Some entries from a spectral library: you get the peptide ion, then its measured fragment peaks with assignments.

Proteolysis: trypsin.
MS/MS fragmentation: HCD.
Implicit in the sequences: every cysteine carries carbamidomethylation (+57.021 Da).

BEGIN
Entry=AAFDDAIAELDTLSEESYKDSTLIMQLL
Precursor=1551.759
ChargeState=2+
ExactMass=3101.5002
# mass/charge | Rel. Int. | annotation
242.150 | 12 | 
245.186 | 13 | y2
258.109 | 11 | 
260.107 | 100 | 
300.156 | 15 | int. DAI
302.098 | 23 | int. DDA
329.146 | 11 | 
334.139 | 11 | int. AFD
355.234 | 39 | y3-H2O
356.221 | 13 | y3-NH3
371.193 | 15 | int. DAIA
373.190 | 74 | int. IMQ
373.245 | 17 | y3
378.130 | 18 | int. FDD
405.176 | 14 | b4
415.184 | 11 | int. DDAI
444.172 | 16 | 
449.167 | 24 | int. AFDD
475.186 | 13 | 
486.210 | 12 | 
486.278 | 13 | 
502.190 | 28 | b5-H2O
504.285 | 14 | y4
520.204 | 41 | b5
546.222 | 22 | 
557.257 | 25 | 
563.250 | 14 | 
573.231 | 26 | b6-H2O
588.267 | 21 | 
591.239 | 79 | b6
615.262 | 13 | 
633.289 | 30 | 
658.370 | 18 | 
659.298 | 27 | 
662.276 | 14 | 
676.336 | 31 | 
686.314 | 20 | b7-H2O
704.326 | 60 | b7
757.340 | 13 | b8-H2O
775.363 | 23 | b8
791.317 | 13 | 
821.445 | 11 | 
833.368 | 18 | 
886.392 | 11 | b9-H2O
904.408 | 43 | b9
908.468 | 12 | 
917.447 | 12 | 
1017.477 | 21 | b10
1053.466 | 12 | 
1122.505 | 11 | 
1132.510 | 17 | b11
1140.502 | 14 | 
1161.646 | 16 | y10
1169.541 | 13 | 
1233.552 | 14 | b12
1253.583 | 21 | 
1384.646 | 12 | 
1411.729 | 11 | y12
1512.676 | 11 | 
1756.847 | 21 | y15
1896.909 | 12 | 
2224.536 | 12 | 
2400.171 | 16 | 
2401.135 | 14 | 
END
Confidence: 99%

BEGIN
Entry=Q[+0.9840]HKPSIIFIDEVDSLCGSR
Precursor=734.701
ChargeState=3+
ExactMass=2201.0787
# mass/charge | Rel. Int. | annotation
159.092 | 13 | 
173.128 | 6 | int. SI-CO
175.119 | 11 | y1
183.112 | 5 | int. SI-H2O
185.092 | 4 | int. PS
201.123 | 14 | int. SI
202.119 | 4 | 
203.066 | 5 | int. DS
217.081 | 5 | int. DE-CO
229.118 | 12 | int. ID
233.165 | 26 | int. IF-CO
245.076 | 18 | int. DE
249.098 | 13 | b2-H2O
258.146 | 4 | 
261.159 | 14 | int. IF
267.109 | 18 | b2
284.126 | 7 | 
286.139 | 5 | 
298.177 | 6 | int. PSI
319.172 | 13 | y3
323.687 | 6 | 
344.145 | 6 | int. DEV
358.161 | 6 | int. IDE
376.188 | 8 | int. FID
377.192 | 10 | b3-H2O
380.231 | 11 | 
389.236 | 10 | 
395.204 | 5 | b3
403.233 | 4 | b7^2+
406.229 | 4 | 
453.764 | 9 | 
462.176 | 5 | y4-NH3
462.770 | 15 | 
467.760 | 7 | b8-H2O^2+
476.768 | 8 | b8^2+
479.203 | 33 | y4
561.282 | 6 | b5-H2O
581.816 | 13 | b10-H2O^2+
590.820 | 9 | b10^2+
592.288 | 16 | y5
655.347 | 9 | b11^2+
674.365 | 12 | b6-H2O
679.318 | 56 | y6
686.424 | 5 | 
692.371 | 9 | b6
745.385 | 4 | 
787.444 | 17 | b7-H2O
794.345 | 100 | y7
803.408 | 4 | y14-H2O^2+
805.463 | 14 | b7
821.434 | 8 | 
839.440 | 6 | 
893.413 | 46 | y8
934.519 | 16 | b8-H2O
952.519 | 17 | b8
1004.446 | 8 | y9-H2O
1022.455 | 30 | y9
1065.611 | 5 | b9
1119.473 | 7 | y10-H2O
1137.484 | 65 | y10
1250.569 | 19 | y11
1309.672 | 6 | b11
1397.632 | 8 | y12
2225.236 | 5 | 
END
Confidence: 99%